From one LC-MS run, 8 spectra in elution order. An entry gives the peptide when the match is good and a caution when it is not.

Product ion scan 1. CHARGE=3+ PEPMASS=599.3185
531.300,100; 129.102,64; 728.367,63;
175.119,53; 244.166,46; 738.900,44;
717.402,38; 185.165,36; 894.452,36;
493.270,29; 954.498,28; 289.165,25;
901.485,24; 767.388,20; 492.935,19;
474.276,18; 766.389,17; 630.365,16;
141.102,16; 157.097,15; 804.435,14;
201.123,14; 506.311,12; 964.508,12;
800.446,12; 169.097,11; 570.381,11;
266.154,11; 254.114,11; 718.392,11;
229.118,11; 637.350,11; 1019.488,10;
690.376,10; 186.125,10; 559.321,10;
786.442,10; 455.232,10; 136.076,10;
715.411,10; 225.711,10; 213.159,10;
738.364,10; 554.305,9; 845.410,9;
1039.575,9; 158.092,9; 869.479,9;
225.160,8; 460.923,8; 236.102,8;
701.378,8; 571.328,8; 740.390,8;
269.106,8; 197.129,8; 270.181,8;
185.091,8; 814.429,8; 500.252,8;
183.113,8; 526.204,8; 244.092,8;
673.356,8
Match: GVIVHMEQPSSVGGGGKR at M+1
Confidence in the match: almost certain
Fragment ions: y1 = 175.119, y5 = 474.276, y6 = 531.300, y6^2 = 266.154, y7 = 630.365, y8 = 717.402, y9 = 804.435, y10 = 901.485, b2 = 157.097, b3 = 270.181, b5 = 506.311, b6 = 637.350, b7 = 766.389, b8 = 894.452, y1-NH3 = 158.092, a2 = 129.102, int(PS) = 185.091, int(VI-CO) = 185.165, int(GK) = 186.125, int(VI) = 213.159, int(HM) = 269.106, int(HMEQ) = 526.204, b7 iso1 = 767.388

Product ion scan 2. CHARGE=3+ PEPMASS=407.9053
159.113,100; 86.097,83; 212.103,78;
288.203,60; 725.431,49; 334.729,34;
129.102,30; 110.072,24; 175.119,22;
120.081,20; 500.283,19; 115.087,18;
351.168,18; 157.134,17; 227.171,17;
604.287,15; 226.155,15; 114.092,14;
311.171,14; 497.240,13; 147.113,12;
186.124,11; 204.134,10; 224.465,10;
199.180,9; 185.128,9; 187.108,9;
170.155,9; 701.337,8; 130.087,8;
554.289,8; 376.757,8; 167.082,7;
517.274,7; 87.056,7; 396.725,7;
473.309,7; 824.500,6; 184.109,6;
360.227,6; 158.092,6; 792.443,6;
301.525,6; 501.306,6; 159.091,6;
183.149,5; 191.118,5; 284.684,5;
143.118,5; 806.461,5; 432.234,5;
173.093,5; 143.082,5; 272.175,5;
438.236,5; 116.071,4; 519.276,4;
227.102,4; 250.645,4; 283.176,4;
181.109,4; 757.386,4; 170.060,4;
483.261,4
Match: SVPNVPKPDLR
Confidence in the match: almost certain
Fragment ions: y1 = 175.119, y2 = 288.203, y4 = 500.283, y4^2 = 250.645, y6 = 725.431, y7 = 824.500, b2 = 187.108, y1-NH3 = 158.092, y4-NH3 = 483.261, a2 = 159.113, int(VPN) = 311.171, int(PKPD) = 438.236, imm(L/I) = 86.097, imm(N) = 87.056

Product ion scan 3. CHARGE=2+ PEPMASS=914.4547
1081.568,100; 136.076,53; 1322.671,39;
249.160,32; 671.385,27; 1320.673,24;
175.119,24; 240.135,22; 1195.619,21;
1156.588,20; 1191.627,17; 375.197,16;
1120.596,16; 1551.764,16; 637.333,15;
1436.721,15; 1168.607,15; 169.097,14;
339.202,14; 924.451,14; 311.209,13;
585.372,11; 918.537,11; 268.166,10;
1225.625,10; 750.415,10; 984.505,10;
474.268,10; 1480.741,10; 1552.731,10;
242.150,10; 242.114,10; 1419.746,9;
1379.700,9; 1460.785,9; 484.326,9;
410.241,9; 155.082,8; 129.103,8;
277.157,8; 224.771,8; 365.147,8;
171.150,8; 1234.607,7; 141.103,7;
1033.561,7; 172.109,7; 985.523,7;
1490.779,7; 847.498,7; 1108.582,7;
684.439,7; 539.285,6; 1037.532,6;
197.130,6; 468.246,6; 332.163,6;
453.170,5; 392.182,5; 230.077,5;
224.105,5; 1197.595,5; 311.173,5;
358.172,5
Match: YLN[+0.9840]GGPGSPAYLYVAER
Confidence in the match: highly likely
Fragment ions: y1 = 175.119, y3 = 375.197, y4 = 474.268, y5 = 637.333, y6 = 750.415, y8 = 984.505, y9 = 1081.568, y10 = 1168.607, y11 = 1225.625, y12 = 1322.671, y13 = 1379.700, y14 = 1436.721, y15 = 1551.764, b2 = 277.157, b3 = 392.182, y3-NH3 = 358.172, a2 = 249.160, int(PA-CO) = 141.103, int(GP) = 155.082, int(PA) = 169.097, int(PGS-H2O) = 224.105, int(N[+0.9840]GG) = 230.077, int(PGS) = 242.114, int(PAY) = 332.163, int(YLYV) = 539.285, imm(Y) = 136.076

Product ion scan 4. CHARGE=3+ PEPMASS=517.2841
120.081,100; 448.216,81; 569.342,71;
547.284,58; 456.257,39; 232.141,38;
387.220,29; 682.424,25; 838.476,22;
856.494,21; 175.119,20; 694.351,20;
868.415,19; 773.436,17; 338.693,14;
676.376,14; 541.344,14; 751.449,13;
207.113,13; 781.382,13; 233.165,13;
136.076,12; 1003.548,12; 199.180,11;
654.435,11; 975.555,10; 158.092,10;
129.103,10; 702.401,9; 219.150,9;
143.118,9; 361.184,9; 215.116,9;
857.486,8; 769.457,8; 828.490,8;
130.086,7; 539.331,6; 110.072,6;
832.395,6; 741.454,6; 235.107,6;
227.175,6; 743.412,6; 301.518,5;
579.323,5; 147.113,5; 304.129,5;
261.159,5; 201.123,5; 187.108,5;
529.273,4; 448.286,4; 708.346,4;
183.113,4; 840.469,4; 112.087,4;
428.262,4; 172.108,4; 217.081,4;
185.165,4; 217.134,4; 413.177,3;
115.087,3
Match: [+57.0215]-RLEILSSFVSEGR
Confidence in the match: about even
Not ruled out: RLE[+57.0215]ILSSFVSEGR (less likely)
Fragment ions under the best match: y1 = 175.119, y2 = 232.141, y3 = 361.184, y4 = 448.216, y5 = 547.284, y6 = 694.351, y7 = 781.382, y8 = 868.415, b3 = 456.257, b4 = 569.342, b5 = 682.424, b6 = 769.457, b7 = 856.494, b8 = 1003.548, y1-NH3 = 158.092, y2-NH3 = 215.116, y5-H2O = 529.273, b6-H2O = 751.449, b7-H2O = 838.476, a3 = 428.262, a4 = 541.344, a5 = 654.435, a7 = 828.490, int(LS-H2O) = 183.113, int(VS) = 187.108, int(IL-CO) = 199.180, int(LS) = 201.123, int(SF-CO) = 207.113, int(SE) = 217.081, int(IL) = 227.175, int(SF) = 235.107, imm(R-NH3) = 112.087, imm(F) = 120.081

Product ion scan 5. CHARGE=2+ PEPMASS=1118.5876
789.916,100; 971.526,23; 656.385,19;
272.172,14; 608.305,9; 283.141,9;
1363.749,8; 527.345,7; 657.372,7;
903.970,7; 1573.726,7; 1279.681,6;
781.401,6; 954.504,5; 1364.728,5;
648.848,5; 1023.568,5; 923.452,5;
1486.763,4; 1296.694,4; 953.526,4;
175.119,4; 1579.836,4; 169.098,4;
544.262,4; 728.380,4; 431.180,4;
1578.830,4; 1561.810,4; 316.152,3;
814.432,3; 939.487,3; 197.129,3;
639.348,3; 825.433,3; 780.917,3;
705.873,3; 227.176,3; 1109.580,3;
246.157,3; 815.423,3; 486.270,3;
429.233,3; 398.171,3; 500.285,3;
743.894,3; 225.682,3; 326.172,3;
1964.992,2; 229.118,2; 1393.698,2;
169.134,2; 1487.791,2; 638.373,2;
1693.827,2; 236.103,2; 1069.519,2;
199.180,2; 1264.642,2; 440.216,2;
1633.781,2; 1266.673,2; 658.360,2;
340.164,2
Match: ILSDLDPANPLDSLDEVRPR at M+1
Confidence in the match: almost certain
Fragment ions: y1 = 175.119, y2 = 272.172, y4 = 527.345, y5 = 656.385, y8 = 971.526, y11 = 1296.694, y11^2 = 648.848, y12^2 = 705.873, y14 = 1578.830, y14^2 = 789.916, y16^2 = 903.970, b2 = 227.176, b4 = 429.233, b8 = 825.433, b9 = 939.487, b12 = 1264.642, y5-H2O = 638.373, y8-H2O = 953.526, y8-NH3 = 954.504, y9-NH3 = 1069.519, y12-NH3 = 1393.698, y14-NH3 = 1561.810, y14-H2O^2 = 780.917, y14-NH3^2 = 781.401, a2 = 199.180, p-NH3^2 = 1109.580, int(PA) = 169.098, int(DL) = 229.118, int(PAN) = 283.141, int(LSD) = 316.152, int(LDP) = 326.172, int(SDLD) = 431.180, int(NPLD) = 440.216, int(PANPLD) = 608.305, y14 iso1 = 1579.836

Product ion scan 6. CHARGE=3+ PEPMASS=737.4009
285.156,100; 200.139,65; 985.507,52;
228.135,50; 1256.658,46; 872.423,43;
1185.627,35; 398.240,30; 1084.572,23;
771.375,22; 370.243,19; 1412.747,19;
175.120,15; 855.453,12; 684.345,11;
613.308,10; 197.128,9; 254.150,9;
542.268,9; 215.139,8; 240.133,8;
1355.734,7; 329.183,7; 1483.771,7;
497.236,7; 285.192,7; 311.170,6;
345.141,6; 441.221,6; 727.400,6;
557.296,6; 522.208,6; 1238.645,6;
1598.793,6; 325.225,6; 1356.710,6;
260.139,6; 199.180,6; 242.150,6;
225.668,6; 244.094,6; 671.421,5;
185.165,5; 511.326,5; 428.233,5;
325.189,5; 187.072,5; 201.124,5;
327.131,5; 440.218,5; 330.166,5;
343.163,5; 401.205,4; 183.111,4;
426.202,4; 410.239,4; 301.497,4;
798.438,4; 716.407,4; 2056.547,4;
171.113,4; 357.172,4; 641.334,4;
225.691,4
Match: [+57.0215]-VAGILTDAGVATVITSAATHER
Confidence in the match: more likely than not
Fragment ions: y1 = 175.120, y3 = 441.221, y4 = 542.268, y5 = 613.308, y6 = 684.345, y7 = 771.375, y8 = 872.423, y9 = 985.507, y10 = 1084.572, y11 = 1185.627, y12 = 1256.658, y13 = 1355.734, y14 = 1412.747, y15 = 1483.771, b2 = 228.135, b3 = 285.156, b4 = 398.240, b5 = 511.326, b7 = 727.400, b8 = 798.438, b9 = 855.453, y12-H2O = 1238.645, a2 = 200.139, a4 = 370.243, int(GI) = 171.113, int(TV-H2O) = 183.111, int(DA) = 187.072, int(LT-H2O) = 197.128, int(TV) = 201.124, int(LT) = 215.139, int(AGI) = 242.150, int(DAG) = 244.094, int(GVAT) = 329.183, int(LTD) = 330.166, int(DAGV) = 343.163, int(TDAG) = 345.141, int(LTDA) = 401.205

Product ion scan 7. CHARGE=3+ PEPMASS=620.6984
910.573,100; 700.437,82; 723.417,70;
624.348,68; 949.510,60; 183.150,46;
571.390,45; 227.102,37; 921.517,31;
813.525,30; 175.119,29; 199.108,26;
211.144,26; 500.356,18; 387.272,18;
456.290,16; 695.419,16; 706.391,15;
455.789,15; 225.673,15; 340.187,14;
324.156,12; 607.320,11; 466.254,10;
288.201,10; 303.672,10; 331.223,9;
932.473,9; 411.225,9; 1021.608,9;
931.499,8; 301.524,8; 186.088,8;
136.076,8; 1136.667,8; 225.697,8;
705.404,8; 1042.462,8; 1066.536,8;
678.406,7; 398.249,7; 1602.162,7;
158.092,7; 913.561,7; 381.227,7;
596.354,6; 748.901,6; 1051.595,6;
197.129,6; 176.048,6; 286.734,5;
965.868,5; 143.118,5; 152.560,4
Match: QLRPEVPEPLEALVLR at M+1
Confidence in the match: almost certain
Fragment ions: y1 = 175.119, y2 = 288.201, y3 = 387.272, y4 = 500.356, y5 = 571.390, y6 = 700.437, y7 = 813.525, y8 = 910.573, y8^2 = 455.789, y10 = 1136.667, b3 = 398.249, b5 = 624.348, b6 = 723.417, b8 = 949.510, y1-NH3 = 158.092, y9-H2O = 1021.608, b3-NH3 = 381.227, b5-NH3 = 607.320, b5-H2O^2 = 303.672, b6-H2O = 705.404, b6-NH3 = 706.391, b8-H2O = 931.499, b8-NH3 = 932.473, b8-H2O^2 = 466.254, a5 = 596.354, a6 = 695.419, a8 = 921.517, int(PL-CO) = 183.150, int(VP) = 197.129, int(PE-CO) = 199.108, int(PL) = 211.144, int(PE) = 227.102, int(PEP) = 324.156, int(EPL) = 340.187, int(PLEA) = 411.225, y8^2 iso1 = 456.290

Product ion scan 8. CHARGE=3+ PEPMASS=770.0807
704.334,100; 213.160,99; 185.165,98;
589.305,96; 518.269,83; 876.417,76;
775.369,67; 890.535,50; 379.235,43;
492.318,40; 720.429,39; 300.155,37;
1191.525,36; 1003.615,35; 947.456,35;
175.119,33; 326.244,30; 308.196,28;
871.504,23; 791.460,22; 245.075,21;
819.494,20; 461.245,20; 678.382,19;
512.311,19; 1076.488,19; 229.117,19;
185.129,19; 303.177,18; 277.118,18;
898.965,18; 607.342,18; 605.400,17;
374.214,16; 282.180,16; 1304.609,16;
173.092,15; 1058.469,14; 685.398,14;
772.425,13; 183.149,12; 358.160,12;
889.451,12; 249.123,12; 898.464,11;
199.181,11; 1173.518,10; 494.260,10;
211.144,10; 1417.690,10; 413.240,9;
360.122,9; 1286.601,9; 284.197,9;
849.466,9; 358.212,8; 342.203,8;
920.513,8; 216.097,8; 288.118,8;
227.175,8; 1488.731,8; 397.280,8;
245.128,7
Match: LVLADPPIAILDEATADAGSAGAR at M+1
Confidence in the match: almost certain
Fragment ions: y1 = 175.119, y3 = 303.177, y4 = 374.214, y5 = 461.245, y6 = 518.269, y7 = 589.305, y8 = 704.334, y9 = 775.369, y10 = 876.417, y11 = 947.456, y12 = 1076.488, y13 = 1191.525, y14 = 1304.609, y15 = 1417.690, y16 = 1488.731, y19^2 = 898.464, b2 = 213.160, b3 = 326.244, b4 = 397.280, b5 = 512.311, b8 = 819.494, b9 = 890.535, b10 = 1003.615, y13-H2O = 1173.518, y14-H2O = 1286.601, y19-H2O^2 = 889.451, a2 = 185.165, int(AT) = 173.092, int(PI-CO) = 183.149, int(LA) = 185.129, int(IL-CO) = 199.181, int(PI) = 211.144, int(AGS) = 216.097, int(IL) = 227.175, int(LD) = 229.117, int(DE) = 245.075, int(PIA) = 282.180, int(VLA) = 284.197, int(TAD) = 288.118, int(LAD) = 300.155, int(PPI) = 308.196, int(ILD) = 342.203, int(LDE) = 358.160, int(PPIA) = 379.235, int(AILD) = 413.240, int(PPIAI) = 492.318, int(PPIAIL) = 605.400, y19^2 iso1 = 898.965

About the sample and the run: This sample is of Streptomyces peucetius subsp. caesius origin. Protease: trypsin. Recorded with HCD fragmentation (instrument: Q Exactive HF).